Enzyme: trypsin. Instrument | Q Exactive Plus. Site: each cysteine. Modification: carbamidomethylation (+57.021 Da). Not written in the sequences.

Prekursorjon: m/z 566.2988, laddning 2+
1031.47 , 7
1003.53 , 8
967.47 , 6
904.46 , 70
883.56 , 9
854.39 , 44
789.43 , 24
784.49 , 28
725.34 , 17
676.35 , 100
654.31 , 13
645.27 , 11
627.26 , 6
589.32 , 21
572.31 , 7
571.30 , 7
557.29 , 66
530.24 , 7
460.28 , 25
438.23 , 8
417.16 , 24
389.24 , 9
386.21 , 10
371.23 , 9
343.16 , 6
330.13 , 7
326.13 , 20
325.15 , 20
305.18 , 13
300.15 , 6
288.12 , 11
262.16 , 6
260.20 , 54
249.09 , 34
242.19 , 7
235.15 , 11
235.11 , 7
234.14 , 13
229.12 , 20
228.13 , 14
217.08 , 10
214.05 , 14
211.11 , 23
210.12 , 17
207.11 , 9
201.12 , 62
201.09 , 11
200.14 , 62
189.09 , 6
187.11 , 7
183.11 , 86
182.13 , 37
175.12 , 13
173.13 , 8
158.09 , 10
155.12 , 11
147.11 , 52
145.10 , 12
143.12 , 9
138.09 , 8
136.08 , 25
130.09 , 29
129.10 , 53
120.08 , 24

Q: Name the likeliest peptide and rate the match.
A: QVDLSEAEIK, secure, 99%

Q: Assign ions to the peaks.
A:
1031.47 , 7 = ?
1003.53 , 8 = y9
967.47 , 6 = b9-H2O
904.46 , 70 = y8
883.56 , 9 = ?
854.39 , 44 = b8-H2O
789.43 , 24 = y7
784.49 , 28 = ?
725.34 , 17 = b7-H2O
676.35 , 100 = y6
654.31 , 13 = b6-H2O
645.27 , 11 = ?
627.26 , 6 = ?
589.32 , 21 = y5
572.31 , 7 = ?
571.30 , 7 = y5-H2O
557.29 , 66 = parent-H2O²⁺
530.24 , 7 = ?
460.28 , 25 = y4
438.23 , 8 = b4-H2O
417.16 , 24 = int SEAE
389.24 , 9 = y3
386.21 , 10 = y7-H2O²⁺
371.23 , 9 = y3-H2O
343.16 , 6 = b3
330.13 , 7 = int EAE
326.13 , 20 = b3-NH3
325.15 , 20 = b3-H2O
305.18 , 13 = ?
300.15 , 6 = ?
288.12 , 11 = int SEA
262.16 , 6 = ?
260.20 , 54 = y2
249.09 , 34 = ?
242.19 , 7 = y2-H2O
235.15 , 11 = ?
235.11 , 7 = ?
234.14 , 13 = ?
229.12 , 20 = int DL
228.13 , 14 = b2
217.08 , 10 = int SE
214.05 , 14 = ?
211.11 , 23 = b2-NH3
210.12 , 17 = b2-H2O
207.11 , 9 = ?
201.12 , 62 = int LS
201.09 , 11 = int EA
200.14 , 62 = a2
189.09 , 6 = int SE-CO
187.11 , 7 = ?
183.11 , 86 = int LS-H2O
182.13 , 37 = ?
175.12 , 13 = ?
173.13 , 8 = int LS-CO
158.09 , 10 = ?
155.12 , 11 = ?
147.11 , 52 = y1
145.10 , 12 = ?
143.12 , 9 = ?
138.09 , 8 = ?
136.08 , 25 = ?
130.09 , 29 = y1-NH3
129.10 , 53 = y1-H2O
120.08 , 24 = ?

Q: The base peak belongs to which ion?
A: The peak at m/z 676.35 comes from y6, that is, the last 6 residues (SEAEIK), charge 1+.

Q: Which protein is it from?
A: Serine/threonine-protein phosphatase (PHATRDRAFT_50645, B7FRF1), residues 37 to 46.

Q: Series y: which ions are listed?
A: y1, y2, y3, y4, y5, y6, y7, y8 and y9.